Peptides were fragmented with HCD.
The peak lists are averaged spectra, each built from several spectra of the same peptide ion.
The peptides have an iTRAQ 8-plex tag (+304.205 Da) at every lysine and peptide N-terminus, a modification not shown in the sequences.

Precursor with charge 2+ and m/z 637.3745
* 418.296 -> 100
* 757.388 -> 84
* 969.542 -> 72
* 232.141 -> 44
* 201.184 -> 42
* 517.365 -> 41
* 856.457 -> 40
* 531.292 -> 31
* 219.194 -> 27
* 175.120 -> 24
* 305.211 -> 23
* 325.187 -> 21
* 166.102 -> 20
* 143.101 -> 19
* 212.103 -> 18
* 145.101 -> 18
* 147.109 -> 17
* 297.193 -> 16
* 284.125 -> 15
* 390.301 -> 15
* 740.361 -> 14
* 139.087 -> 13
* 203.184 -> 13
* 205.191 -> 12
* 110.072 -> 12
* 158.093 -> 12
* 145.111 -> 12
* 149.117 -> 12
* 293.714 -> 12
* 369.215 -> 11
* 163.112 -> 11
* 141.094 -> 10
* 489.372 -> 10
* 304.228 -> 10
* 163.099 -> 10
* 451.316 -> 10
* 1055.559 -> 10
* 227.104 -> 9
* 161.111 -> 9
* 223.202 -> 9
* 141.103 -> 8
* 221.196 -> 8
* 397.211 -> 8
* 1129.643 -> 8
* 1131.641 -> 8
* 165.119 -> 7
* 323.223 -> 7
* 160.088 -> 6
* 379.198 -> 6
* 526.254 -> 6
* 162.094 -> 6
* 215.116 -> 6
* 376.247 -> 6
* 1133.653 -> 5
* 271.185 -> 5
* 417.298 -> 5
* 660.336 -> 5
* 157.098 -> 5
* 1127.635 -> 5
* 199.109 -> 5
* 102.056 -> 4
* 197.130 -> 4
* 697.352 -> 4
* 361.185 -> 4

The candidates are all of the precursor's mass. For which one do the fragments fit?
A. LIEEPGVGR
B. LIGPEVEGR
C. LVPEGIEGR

C, that is, LVPEGIEGR. Series b and y, matched ions: 4 for A, 5 for B and 10 for C.

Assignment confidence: 99%
Annotated peaks:
| m/z | ion |
|---|---|
| 102.06 | Imm-E |
| 158.09 | y1-NH3 |
| 175.12 | y1 |
| 197.13 | internal-VP |
| 199.11 | internal-PE-CO |
| 215.12 | y2-NH3 |
| 227.10 | internal-PE |
| 232.14 | y2 |
| 284.13 | internal-PEG |
| 305.21 | tag ion |
| 361.19 | y3 |
| 379.20 | y7 2+ |
| 390.30 | a1 |
| 397.21 | internal-PEGI |
| 418.30 | b1 |
| 489.37 | a2 |
| 517.37 | b2 |
| 526.25 | internal-PEGIE |
| 531.29 | y5 |
| 660.34 | y6 |
| 740.36 | y7-NH3 |
| 757.39 | y7 |
| 856.46 | y8 |